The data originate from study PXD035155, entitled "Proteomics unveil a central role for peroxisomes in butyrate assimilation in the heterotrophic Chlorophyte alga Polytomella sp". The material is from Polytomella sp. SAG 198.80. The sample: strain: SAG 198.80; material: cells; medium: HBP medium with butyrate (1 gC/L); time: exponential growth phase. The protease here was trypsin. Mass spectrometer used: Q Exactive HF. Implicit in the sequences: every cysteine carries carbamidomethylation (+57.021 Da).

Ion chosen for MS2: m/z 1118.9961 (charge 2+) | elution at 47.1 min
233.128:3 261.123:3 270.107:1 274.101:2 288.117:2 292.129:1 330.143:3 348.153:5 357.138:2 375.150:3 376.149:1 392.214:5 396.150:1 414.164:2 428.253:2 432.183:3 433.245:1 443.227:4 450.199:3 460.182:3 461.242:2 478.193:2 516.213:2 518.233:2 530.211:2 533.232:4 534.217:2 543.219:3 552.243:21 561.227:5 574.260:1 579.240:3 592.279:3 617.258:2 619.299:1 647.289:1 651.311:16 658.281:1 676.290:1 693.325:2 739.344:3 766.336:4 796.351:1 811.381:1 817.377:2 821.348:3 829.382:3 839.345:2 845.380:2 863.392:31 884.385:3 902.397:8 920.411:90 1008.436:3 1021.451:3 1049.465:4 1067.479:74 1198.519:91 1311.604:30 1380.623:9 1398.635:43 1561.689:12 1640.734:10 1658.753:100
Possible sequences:
  GFSGETPYSIMFGPDVCGSTK [firm]
Modified residues: only the fixed ones | Molecular formula: C98H145N23O33S2 | Precursor error: -1.8 ppm | Explained intensity: 92% | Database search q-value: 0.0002 | Protein: Calreticulin (PPAR00522_LOCUS11289, A0A7S0YGD2) | Position in protein: 121-141 | Neutral mass: 2235.978 Da
Annotation:
- 233.128: int PY-CO
- 261.123: int PY
- 270.107: int GPD
- 274.101: int SGE
- 288.117: int GET
- 292.129: b3
- 330.143: int PYS-H2O
- 348.153: int PYS
- 375.150: int SGET
- 392.214: y4
- 450.199: a5
- 460.182: b5-H2O
- 461.242: int PYSI
- 478.193: b5
- 552.243: y5
- 561.227: b6-H2O
- 579.240: b6
- 592.279: int PYSIM
- 651.311: y6
- 658.281: b7-H2O
- 676.290: b7
- 739.344: int PYSIMF
- 766.336: y7
- 821.348: b8-H2O
- 845.380: y8-H2O
- 863.392: y8
- 902.397: y9-H2O
- 920.411: y9
- 1008.436: y19-NH3++
- 1021.451: b10-H2O
- 1049.465: y10-H2O
- 1067.479: y10
- 1198.519: y11
- 1311.604: y12
- 1380.623: y13-H2O
- 1398.635: y13
- 1561.689: y14
- 1640.734: y15-H2O
- 1658.753: y15